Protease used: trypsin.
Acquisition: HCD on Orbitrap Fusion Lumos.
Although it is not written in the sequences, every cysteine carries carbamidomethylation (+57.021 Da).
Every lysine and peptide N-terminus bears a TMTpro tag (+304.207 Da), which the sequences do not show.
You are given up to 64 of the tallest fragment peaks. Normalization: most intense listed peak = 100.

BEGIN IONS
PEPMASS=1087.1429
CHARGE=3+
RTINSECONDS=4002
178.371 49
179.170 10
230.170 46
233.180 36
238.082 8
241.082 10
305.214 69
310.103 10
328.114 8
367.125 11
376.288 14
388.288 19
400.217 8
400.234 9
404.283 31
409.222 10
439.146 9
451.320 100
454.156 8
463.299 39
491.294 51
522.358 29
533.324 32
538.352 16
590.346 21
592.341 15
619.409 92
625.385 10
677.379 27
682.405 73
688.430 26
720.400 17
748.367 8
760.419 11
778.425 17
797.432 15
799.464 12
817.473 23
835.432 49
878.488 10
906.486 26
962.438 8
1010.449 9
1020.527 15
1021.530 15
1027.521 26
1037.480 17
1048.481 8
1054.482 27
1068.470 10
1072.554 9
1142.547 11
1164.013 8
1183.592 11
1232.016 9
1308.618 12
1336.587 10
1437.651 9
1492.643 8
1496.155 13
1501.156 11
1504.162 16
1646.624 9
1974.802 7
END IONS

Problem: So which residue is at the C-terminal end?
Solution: The residue is lysine (K).

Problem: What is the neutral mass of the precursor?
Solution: 3258.407 Da; that is (m/z − 1.00728) times 3.

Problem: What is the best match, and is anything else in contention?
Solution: WTQDSDENEQERQS[Phospho]DTEDGSSK 90%; or WTQDS[Phospho]DENEQERQSDTEDGSSK 5%

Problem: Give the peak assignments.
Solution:
451.32 → y1
682.41 → y4
305.21 → intact tag
491.29 → b1
835.43 → b4
463.30 → a1
1054.48 → parent-H3PO4^3
1027.52 → y7
720.40 → b3
1037.48 → b6
538.35 → y2
797.43 → y5
592.34 → b2
1142.55 → y8
625.39 → y3
1010.45 → b14-H3PO4^2
748.37 → y11-H3PO4^2
1164.01 → y18-H3PO4^2

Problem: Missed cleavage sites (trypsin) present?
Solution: 1 left uncut: after R12.

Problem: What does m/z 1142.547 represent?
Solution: Peak at m/z 1142.547, assigned y8: the last 8 residues (DTEDGSSK), charge 1+.

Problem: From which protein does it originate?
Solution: Protein phosphatase 1 regulatory subunit 12A (Ppp1r12a, Q9DBR7), residues 857 to 878.

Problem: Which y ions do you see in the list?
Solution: y1, y2, y3, y4, y5, y7 and y8.